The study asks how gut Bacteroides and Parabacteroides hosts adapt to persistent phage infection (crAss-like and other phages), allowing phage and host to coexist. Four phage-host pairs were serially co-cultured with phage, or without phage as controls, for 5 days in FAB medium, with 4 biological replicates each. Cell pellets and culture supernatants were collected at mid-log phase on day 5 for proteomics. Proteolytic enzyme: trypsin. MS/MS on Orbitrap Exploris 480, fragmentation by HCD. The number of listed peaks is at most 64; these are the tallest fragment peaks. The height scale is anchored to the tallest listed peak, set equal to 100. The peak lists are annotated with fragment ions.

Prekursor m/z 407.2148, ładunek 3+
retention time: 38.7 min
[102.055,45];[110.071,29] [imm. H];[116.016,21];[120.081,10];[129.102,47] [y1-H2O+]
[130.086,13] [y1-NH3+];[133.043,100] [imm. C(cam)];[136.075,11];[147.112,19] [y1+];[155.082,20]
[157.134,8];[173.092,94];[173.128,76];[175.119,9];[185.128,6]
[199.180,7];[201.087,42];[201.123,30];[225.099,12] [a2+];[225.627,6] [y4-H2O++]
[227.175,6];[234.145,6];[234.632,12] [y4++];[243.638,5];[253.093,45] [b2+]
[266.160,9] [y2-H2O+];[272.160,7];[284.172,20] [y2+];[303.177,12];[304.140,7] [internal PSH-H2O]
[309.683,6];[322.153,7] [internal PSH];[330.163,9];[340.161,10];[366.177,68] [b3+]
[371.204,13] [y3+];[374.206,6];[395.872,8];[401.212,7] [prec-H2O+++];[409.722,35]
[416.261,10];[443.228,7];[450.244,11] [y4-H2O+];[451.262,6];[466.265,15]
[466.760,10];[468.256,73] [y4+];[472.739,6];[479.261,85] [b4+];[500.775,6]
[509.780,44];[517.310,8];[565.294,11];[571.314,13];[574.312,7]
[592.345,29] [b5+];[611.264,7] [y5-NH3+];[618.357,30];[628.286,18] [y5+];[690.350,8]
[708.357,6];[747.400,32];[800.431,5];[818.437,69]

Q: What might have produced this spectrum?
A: DHIIIC[+57.0215]PSHK (0.99)

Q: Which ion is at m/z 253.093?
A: m/z 253.093 corresponds to b2+, i.e. the first 2 residues (DH), charge 1+.

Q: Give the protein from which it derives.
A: Arylsulfatase (DWX27_16320, A0AAQ0RSC1, Bacteroides intestinalis), residues 407 to 416.